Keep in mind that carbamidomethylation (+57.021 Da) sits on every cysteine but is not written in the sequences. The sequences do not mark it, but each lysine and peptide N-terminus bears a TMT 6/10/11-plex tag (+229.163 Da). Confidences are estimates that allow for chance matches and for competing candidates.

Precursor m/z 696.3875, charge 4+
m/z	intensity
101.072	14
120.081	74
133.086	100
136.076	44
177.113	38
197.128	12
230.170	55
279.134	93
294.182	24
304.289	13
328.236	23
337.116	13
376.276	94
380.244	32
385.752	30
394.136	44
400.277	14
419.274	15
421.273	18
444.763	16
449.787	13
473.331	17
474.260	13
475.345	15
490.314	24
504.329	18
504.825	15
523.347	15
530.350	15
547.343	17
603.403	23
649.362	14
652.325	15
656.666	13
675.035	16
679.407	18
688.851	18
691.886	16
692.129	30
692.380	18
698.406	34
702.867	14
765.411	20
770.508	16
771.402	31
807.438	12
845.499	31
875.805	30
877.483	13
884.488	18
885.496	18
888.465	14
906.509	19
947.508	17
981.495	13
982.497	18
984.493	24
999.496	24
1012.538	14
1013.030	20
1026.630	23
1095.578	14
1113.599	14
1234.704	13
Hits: none found
Neutral mass: 2781.521 Da

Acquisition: The sample derives from Rattus norvegicus. Experimental condition: material: adenohypophysis; multiplexed conditions: negative control and GnRH (gonadorelin) treated. The peptides result from digestion with trypsin. Fragment spectra were generated by HCD and measured on Q Exactive HF.